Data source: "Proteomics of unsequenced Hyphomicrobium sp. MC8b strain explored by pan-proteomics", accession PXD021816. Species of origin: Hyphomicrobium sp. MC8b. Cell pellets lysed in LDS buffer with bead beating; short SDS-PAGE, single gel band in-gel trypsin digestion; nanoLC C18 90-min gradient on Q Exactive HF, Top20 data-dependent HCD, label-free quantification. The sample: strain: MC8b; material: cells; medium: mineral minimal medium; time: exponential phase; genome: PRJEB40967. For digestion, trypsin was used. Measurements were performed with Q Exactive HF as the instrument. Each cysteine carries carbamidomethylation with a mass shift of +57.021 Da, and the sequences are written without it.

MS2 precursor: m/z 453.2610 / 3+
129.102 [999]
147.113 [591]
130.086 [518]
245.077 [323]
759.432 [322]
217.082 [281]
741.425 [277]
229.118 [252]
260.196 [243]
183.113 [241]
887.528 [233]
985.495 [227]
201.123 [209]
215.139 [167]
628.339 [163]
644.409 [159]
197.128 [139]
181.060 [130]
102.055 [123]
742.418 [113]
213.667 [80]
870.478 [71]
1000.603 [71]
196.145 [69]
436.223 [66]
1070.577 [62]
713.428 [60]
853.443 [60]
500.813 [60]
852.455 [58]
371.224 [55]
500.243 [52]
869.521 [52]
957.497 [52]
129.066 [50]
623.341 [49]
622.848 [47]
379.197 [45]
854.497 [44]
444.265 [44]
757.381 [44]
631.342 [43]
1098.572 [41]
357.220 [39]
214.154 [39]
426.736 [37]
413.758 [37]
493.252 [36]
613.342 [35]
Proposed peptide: LDELKDRVQ[Deamidated]IK
Certainty: very likely
PTMs: deamidation on Q9 | Formula: C59H104N16O20 | Precursor error: -0.1 ppm | Intensity explained: 73% | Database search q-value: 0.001 | Measured neutral mass: 1356.761 Da | Order taken from the database: V8-Q9
Matched peaks: 147.11 = y1 | 260.20 = y2 | 644.41 = y5 | 759.43 = y6 | 887.53 = y7 | 444.27 = y7^2+ | 1000.60 = y8 | 500.81 = y8^2+ | 622.85 = y10^2+ | 229.12 = b2 | 870.48 = b7 | 1098.57 = b9 | 129.10 = y1-H2O | 130.09 = y1-NH3 | 741.43 = y6-H2O | 742.42 = y6-NH3 | 869.52 = y7-H2O | 852.46 = b7-H2O | 853.44 = b7-NH3 | 426.74 = b7-H2O^2+ | 201.12 = a2 | 1070.58 = a9 | 217.08 = DE-CO internal | 245.08 = DE internal | 500.24 = DRVQ[Deamidated] internal | 102.06 = imm(E)